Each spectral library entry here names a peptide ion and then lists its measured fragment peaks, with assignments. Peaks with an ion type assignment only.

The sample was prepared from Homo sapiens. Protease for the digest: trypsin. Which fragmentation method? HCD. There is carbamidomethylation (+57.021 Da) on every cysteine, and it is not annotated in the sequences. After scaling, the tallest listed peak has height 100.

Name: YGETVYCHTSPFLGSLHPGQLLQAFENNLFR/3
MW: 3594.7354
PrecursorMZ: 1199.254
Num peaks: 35
350.135 8 b3
433.172 8 b4-H2O
451.183 8 b4
522.257 6 a5
532.240 27 b5-H2O
550.251 8 b5
663.358 10 y5
792.400 6 y6
823.937 36 y14^2
892.467 14 y15^2
939.470 13 y7
975.447 31 b17^2
1010.405 15 b8
1010.507 19 y8
1021.037 10 y18^2
1082.879 6 y28^3
1111.453 16 b9
1116.514 7 b20^2
1138.567 20 y9
1180.470 6 b10-H2O
1193.254 16 precursor-H2O^3
1193.586 46 precursor-NH3^3
1243.154 22 y22^2
1251.650 18 y10
1293.679 25 y23^2
1362.208 24 y24^2
1364.735 11 y11
1442.224 21 y25^2
1523.755 26 y26^2
1549.813 10 y13
1555.689 8 b13
1646.866 100 y14
1783.928 8 y15
1812.830 16 b16
1949.889 17 b17
Confidence: 99%

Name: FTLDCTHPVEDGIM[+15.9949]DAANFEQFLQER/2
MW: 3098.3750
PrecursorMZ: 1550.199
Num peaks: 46
304.161 10 y2
432.221 16 y3
545.305 12 y4
692.372 15 y5
820.432 24 y6
847.378 47 a7
857.362 36 b7-H2O
875.373 100 b7
949.474 12 y7
1043.498 6 a9
1071.495 26 b9
1096.546 14 y8
1172.536 6 y20-H2O^2
1181.543 7 y20^2
1200.539 22 b10
1210.585 16 y9
1281.622 17 y10
1312.082 8 y22^2
1315.563 69 b11
1352.661 72 y11
1457.675 8 a13
1467.685 12 y12
1485.668 15 b13
1518.199 45 precursor-CH4SO^2
1541.203 6 precursor-H2O^2
1541.692 69 precursor-NH3^2
1614.726 9 y13
1615.728 11 y13 isotope
1683.731 12 b15-CH4SO
1720.833 25 y15-CH4SO
1721.834 30 y15-CH4SO isotope
1747.733 20 b15
1748.735 29 b15 isotope
1784.832 38 y15
1785.832 55 y15 isotope
1835.858 7 y16-CH4SO
1899.859 8 y16
1900.861 13 y16 isotope
1964.898 6 y17-CH4SO
2028.905 8 y17
2029.901 13 y17 isotope
2161.024 32 y19-CH4SO
2162.029 47 y19-CH4SO isotope
2208.008 7 y19-NH3
2225.029 44 y19
2226.027 89 y19 isotope
Confidence: 99%

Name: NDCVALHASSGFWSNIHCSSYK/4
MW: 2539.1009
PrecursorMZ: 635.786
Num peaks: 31
110.071 61 imm H
120.081 65 imm F
129.103 35 y1-H2O
130.085 19 y1-NH3
133.043 34 imm C(cam)
136.076 31 imm Y
147.113 32 y1
159.092 100 imm W
202.083 43 a2
209.103 14 int HA
230.078 38 b2
276.065 21 int DC
322.189 23 int ALH
331.144 13 int CVA
390.107 17 b3
391.172 22 y6^2
484.245 14 y4
548.249 38 y9^2
623.274 37 y16^3
623.612 51 y16^3 isotope
641.288 38 y10^2
644.275 45 y5
684.651 59 y18^3
717.678 26 y19^3
771.034 17 y20^3
781.329 70 y6
809.379 15 y21^3
830.374 26 y14^2
865.888 31 y15^2
1008.481 19 y8
1095.500 55 y9
Confidence: 99%

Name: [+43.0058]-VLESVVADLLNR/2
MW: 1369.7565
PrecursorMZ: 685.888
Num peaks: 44
143.082 51 b1
158.093 3 y1-NH3
175.119 18 y1
201.124 3 int DL-CO
215.139 7 int LE-CO
228.171 4 a2
229.119 3 int DL
243.134 24 int LE
256.166 59 b2
272.136 10 y2-NH3
286.140 5 int VAD
286.177 3 int SVV
289.162 10 y2
298.139 7 int ESV-H2O
300.156 5 int ADL
312.155 38 int LES-H2O
316.150 3 int ESV
330.166 11 int LES
342.202 7 int DLL
385.206 21 b3
402.246 9 y3
413.240 4 int ADLL
429.235 3 int LESV
454.229 43 b4-H2O
472.240 11 b4
498.303 4 y4-NH3
515.330 46 y4
553.298 24 b5-H2O
571.307 6 b5
630.357 28 y5
670.377 9 b6
701.394 65 y6
741.415 5 b7
783.436 4 y7-NH3
800.462 100 y7
856.441 9 b8
899.531 34 y8
968.556 4 y9-H2O
969.528 15 b9
986.563 73 y9
1082.610 3 b10
1097.595 9 y10-H2O
1115.605 36 y10
1228.690 22 y11
Confidence: 99%